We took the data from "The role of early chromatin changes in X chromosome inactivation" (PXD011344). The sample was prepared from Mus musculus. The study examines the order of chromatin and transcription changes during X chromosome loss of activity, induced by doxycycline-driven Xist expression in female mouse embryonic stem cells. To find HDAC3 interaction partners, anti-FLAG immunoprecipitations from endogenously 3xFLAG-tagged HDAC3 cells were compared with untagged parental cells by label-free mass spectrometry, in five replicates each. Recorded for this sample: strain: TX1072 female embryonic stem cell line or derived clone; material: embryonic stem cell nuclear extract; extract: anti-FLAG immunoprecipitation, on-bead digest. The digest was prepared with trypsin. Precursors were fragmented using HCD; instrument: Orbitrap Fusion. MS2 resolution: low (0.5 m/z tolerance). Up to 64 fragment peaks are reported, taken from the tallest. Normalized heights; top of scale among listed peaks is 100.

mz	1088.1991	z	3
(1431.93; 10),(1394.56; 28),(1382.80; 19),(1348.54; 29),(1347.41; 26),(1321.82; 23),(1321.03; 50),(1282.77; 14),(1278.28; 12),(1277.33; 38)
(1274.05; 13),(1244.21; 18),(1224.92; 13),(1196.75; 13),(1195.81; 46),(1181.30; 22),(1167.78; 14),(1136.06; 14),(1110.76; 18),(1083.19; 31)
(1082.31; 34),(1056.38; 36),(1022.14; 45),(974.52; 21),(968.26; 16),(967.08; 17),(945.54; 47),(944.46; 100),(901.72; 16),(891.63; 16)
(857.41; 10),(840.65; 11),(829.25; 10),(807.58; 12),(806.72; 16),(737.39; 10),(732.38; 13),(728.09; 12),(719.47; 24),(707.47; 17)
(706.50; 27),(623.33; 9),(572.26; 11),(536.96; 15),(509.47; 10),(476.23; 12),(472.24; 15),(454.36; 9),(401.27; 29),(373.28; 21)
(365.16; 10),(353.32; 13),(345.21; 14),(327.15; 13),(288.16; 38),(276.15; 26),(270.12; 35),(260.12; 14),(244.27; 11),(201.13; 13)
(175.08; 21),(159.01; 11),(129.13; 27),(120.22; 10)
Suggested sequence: VTFQFSYGTKETSYGLSFFKPQPGNFER
Estimated probability: 0.90
Calculated mass: 3261.5771 Da; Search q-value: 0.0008; Protein match: Sorting and assembly machinery component 50 homolog (Samm50, Q8BGH2); Location: 159-186; Species: Mus musculus; Precursor neutral mass: 3261.575 Da
Marked peaks:
ion	m/z
y8	944.46
y23 2+ or b23 2+	1321.03
y8 iso1	945.54
y21 2+	1195.81
y22 2+	1277.33
precursor-H2O 3+	1082.31
y24 2+	1394.56
y6	719.47
y1	175.08
y9 2+	536.96
b2	201.13
b4	476.23
immonium F	120.22
b5	623.33